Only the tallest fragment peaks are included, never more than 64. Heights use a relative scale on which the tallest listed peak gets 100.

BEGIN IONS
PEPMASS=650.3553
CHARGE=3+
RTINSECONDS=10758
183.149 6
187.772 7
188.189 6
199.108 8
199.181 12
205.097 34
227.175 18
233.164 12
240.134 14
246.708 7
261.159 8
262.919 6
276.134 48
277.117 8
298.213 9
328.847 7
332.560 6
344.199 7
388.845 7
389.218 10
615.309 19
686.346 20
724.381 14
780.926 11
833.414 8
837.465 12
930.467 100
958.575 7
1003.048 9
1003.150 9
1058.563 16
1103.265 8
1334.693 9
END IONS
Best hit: GFALLLFEKPFAGIN(-17.03)GSGK, leaning
Neutral mass: 1948.044 Da
Fragment matches:
mz,ion
199.181,int. LL-CO
205.097,b2
227.175,int. LL
233.164,int. LF-CO
261.159,int. LF
276.134,b3
277.117,int. FE
298.213,int. ALL
389.218,b4
615.309,y7
686.346,y8
724.381,y14++
780.926,y15++
833.414,y9
837.465,y16++
930.467,y10
1058.563,y11

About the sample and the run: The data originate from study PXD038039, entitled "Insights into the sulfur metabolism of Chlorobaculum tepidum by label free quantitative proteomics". Organism of origin: Chlorobaculum tepidum TLS. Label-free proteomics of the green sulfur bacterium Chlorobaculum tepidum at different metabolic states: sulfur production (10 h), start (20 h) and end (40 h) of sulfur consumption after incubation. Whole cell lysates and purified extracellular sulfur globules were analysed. Proteolytic enzyme: trypsin. Fragmentation = HCD.